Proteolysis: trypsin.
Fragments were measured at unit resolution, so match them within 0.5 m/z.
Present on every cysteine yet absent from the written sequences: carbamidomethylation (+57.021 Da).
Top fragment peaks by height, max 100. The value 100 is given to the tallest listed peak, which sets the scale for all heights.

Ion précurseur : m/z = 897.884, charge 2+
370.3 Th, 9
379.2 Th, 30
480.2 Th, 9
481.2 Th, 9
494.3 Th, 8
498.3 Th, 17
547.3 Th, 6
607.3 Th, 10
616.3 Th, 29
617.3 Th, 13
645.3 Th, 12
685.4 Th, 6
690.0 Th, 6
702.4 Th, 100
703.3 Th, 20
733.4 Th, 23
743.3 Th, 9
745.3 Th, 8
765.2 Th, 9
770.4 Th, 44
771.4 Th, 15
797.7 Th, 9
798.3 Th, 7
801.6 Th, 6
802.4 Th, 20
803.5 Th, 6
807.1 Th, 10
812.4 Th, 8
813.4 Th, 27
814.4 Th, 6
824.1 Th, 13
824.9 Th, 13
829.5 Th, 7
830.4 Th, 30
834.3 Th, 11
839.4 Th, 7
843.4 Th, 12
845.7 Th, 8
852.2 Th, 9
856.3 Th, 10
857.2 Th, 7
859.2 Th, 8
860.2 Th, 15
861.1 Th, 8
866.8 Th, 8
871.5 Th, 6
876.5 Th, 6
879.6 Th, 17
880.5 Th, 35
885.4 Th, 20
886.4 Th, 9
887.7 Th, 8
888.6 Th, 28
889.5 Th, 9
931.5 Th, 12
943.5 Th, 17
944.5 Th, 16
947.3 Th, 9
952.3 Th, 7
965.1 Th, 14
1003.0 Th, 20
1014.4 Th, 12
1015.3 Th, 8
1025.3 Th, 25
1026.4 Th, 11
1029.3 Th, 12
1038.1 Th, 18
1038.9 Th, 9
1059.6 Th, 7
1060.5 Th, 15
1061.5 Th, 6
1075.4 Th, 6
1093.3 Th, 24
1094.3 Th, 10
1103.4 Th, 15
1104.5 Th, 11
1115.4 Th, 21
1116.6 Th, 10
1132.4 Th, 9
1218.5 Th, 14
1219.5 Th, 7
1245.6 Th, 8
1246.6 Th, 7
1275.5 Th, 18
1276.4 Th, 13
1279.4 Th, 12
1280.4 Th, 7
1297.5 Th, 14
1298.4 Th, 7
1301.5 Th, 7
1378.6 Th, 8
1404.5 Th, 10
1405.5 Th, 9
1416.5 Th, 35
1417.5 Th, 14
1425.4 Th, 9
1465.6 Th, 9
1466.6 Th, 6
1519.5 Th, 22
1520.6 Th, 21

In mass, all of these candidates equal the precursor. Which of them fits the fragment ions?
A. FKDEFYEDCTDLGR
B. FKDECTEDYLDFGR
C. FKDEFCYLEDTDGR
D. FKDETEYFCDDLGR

Candidate B: FKDECTEDYLDFGR.

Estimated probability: 99%
Fragment matches:
y3	379.2
y4	494.3
y5	607.3
y6	770.4
y6 isotope	771.4
y7	885.4
y7 isotope	886.4
y8	1014.4
y8 isotope	1015.3
b8	1025.3
b8 isotope	1026.4
y9	1115.4
y9 isotope	1116.6
y10	1275.5
y10 isotope	1276.4
b10	1301.5
y11	1404.5
y11 isotope	1405.5
b11	1416.5
b11 isotope	1417.5
y12	1519.5
y12 isotope	1520.6